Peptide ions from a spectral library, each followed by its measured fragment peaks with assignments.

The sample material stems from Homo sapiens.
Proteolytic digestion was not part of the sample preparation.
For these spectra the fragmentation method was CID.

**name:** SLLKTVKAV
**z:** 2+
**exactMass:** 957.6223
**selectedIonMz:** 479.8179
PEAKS
828.423 | 30%
827.438 | 29%
777.354 | 12%
770.515 | 26% (b7)
758.512 | 44% (y7)
740.505 | 15% (y7-H2O)
730.316 | 41%
714.354 | 13%
699.378 | 25%
645.427 | 27% (y6)
642.421 | 21% (b6)
641.435 | 31%
631.285 | 17%
627.318 | 12%
624.409 | 12% (b6-H2O)
607.671 | 10%
573.995 | 17%
571.317 | 20%
570.397 | 10%
554.060 | 14%
517.335 | 24% (y5)
513.241 | 27%
497.760 | 28%
465.250 | 10%
464.339 | 9%
463.734 | 10%
462.843 | 9%
462.252 | 25%
461.828 | 21%
461.756 | 24%
461.726 | 14%
461.690 | 32%
456.815 | 12%
454.239 | 16%
454.038 | 16%
453.182 | 11%
448.240 | 31%
447.691 | 9%
446.191 | 22%
441.640 | 24%
441.305 | 22%
430.902 | 13%
430.285 | 31%
421.279 | 76% (b8++)
420.741 | 19%
415.183 | 28%
414.223 | 100%
413.699 | 40%
412.274 | 59% (b8-H2O++)
406.676 | 11%
406.207 | 16%
405.216 | 45%
400.224 | 26%
394.215 | 13%
379.760 | 29% (y7++)
367.132 | 18%
243.133 | 12%
229.155 | 31%
201.123 | 31% (b2)
189.123 | 22% (y2)
178.250 | 33%
178.240 | 18%
173.128 | 45% (a2)
151.134 | 53%
Probability correct: 99%

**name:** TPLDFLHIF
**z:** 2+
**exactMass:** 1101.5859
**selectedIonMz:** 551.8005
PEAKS
972.509 | 41%
937.511 | 9% (b8)
904.493 | 33% (y7)
873.416 | 17%
844.447 | 46%
842.425 | 7%
824.431 | 58% (b7)
806.419 | 18% (b7-H2O)
791.409 | 29% (y6)
747.396 | 23%
739.410 | 8%
731.364 | 73%
727.348 | 8%
726.345 | 6%
687.372 | 6% (b6)
676.383 | 21% (y5)
656.362 | 21%
638.349 | 6%
626.329 | 7%
625.298 | 6%
618.281 | 22%
589.641 | 9%
534.194 | 9%
534.125 | 6%
534.013 | 11%
533.270 | 100%
516.272 | 36%
515.258 | 17%
501.276 | 48% (y8++)
498.259 | 17%
495.777 | 6%
486.757 | 20%
486.330 | 15%
470.299 | 6%
469.260 | 59% (b8++)
455.262 | 9%
452.748 | 6% (y7++)
450.243 | 6%
448.218 | 8%
446.204 | 11%
437.208 | 9%
427.218 | 12% (b4)
422.727 | 56%
416.229 | 10% (y3)
412.719 | 75% (b7++)
410.261 | 23%
398.722 | 8%
392.251 | 8%
390.168 | 6%
373.243 | 21%
371.121 | 8%
357.213 | 14%
342.108 | 10%
312.191 | 7% (b3)
279.170 | 20% (y2)
260.160 | 15%
243.134 | 6%
242.149 | 21%
229.118 | 8%
221.084 | 6%
201.123 | 13%
178.251 | 14%
178.240 | 12%
151.132 | 29%
Probability correct: 99%

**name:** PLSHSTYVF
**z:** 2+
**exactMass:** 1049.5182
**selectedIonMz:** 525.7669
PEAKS
919.413 | 13%
885.446 | 100% (b8)
869.489 | 7%
868.412 | 22%
847.381 | 3%
837.445 | 5%
825.411 | 33%
807.400 | 3%
786.378 | 36% (b7)
768.439 | 9%
768.366 | 3% (b7-H2O)
752.380 | 4%
740.383 | 3%
738.376 | 3%
703.342 | 3%
651.346 | 3%
623.316 | 7% (b6)
572.308 | 54%
509.111 | 9%
508.747 | 3%
508.282 | 5%
507.758 | 7%
507.380 | 9%
507.342 | 8%
504.278 | 6%
502.765 | 7%
494.240 | 14%
489.371 | 3%
486.239 | 4%
481.238 | 5%
480.755 | 10%
480.331 | 3%
478.193 | 44%
476.236 | 3%
475.256 | 4%
471.747 | 6%
469.256 | 5%
468.755 | 4%
467.246 | 4%
467.091 | 9%
466.754 | 4%
460.748 | 7%
460.183 | 5%
459.741 | 3%
451.741 | 3%
451.205 | 3%
443.227 | 54% (b8++)
437.235 | 41%
435.243 | 4%
434.221 | 9% (b8-H2O++)
429.229 | 23%
428.218 | 4% (y3)
404.203 | 6%
375.236 | 4%
348.177 | 3%
283.128 | 7%
265.154 | 14% (y2)
263.139 | 4%
227.175 | 5%
199.180 | 5%
182.081 | 12%
178.248 | 10%
166.086 | 16% (y1)
151.131 | 9%
Probability correct: 90%

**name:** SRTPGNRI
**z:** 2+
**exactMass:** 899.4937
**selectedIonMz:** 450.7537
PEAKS
752.380 | 1% (b7-NH3)
657.368 | 9% (y6)
639.358 | 2% (y6-H2O)
613.305 | 2% (b6)
556.320 | 9% (y5)
544.285 | 2%
468.837 | 1%
435.749 | 2%
434.975 | 1%
434.544 | 1%
434.250 | 1%
434.084 | 17%
433.236 | 2%
433.083 | 1%
432.886 | 1%
432.740 | 2%
432.337 | 2%
432.150 | 2%
428.741 | 9%
424.228 | 1% (b4-H2O)
423.735 | 1%
420.740 | 1%
419.734 | 1%
412.716 | 1%
411.215 | 3%
394.212 | 100%
385.206 | 17% (b7++)
376.694 | 1% (b7-NH3++)
376.201 | 1% (b7-H2O++)
372.199 | 5%
368.191 | 1%
345.188 | 2% (b3)
308.167 | 2%
244.141 | 5% (b2)
227.114 | 6% (b2-NH3)
178.250 | 4%
178.240 | 1%
151.132 | 4%
Probability correct: 99%

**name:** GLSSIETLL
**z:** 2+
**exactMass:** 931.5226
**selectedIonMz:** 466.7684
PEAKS
832.419 | 5%
801.435 | 85% (b8)
785.453 | 5%
783.425 | 24% (b8-H2O)
782.440 | 5%
767.429 | 13%
762.426 | 6% (y7)
744.415 | 7% (y7-H2O)
738.416 | 4%
730.376 | 5%
694.394 | 5%
688.351 | 11% (b7)
650.370 | 5%
588.361 | 6% (y5)
587.304 | 98% (b6)
569.294 | 12% (b6-H2O)
560.254 | 4%
557.812 | 4%
533.499 | 5%
498.512 | 4%
475.276 | 100% (y4)
449.345 | 4%
449.266 | 49%
449.117 | 53%
448.951 | 6%
448.759 | 32%
448.359 | 5%
448.307 | 6%
448.268 | 9%
448.234 | 11%
448.198 | 9%
448.162 | 10%
444.674 | 5%
443.735 | 6%
440.250 | 68% (b5-H2O)
439.755 | 4%
435.751 | 6%
434.737 | 5%
430.266 | 11%
422.240 | 9%
421.313 | 4%
413.741 | 8%
412.255 | 4%
411.263 | 4%
401.220 | 13%
392.216 | 11%
383.741 | 4%
375.142 | 30%
374.714 | 14%
371.229 | 5%
353.217 | 6%
350.474 | 4%
346.233 | 79% (y3)
345.176 | 5% (b4)
327.200 | 5%
327.166 | 7% (b4-H2O)
245.185 | 8% (y2)
215.139 | 14% (TL internal)
187.144 | 7% (TL-CO internal)
187.022 | 4%
178.252 | 10%
178.242 | 19%
151.138 | 9%
151.130 | 16%
Probability correct: 99%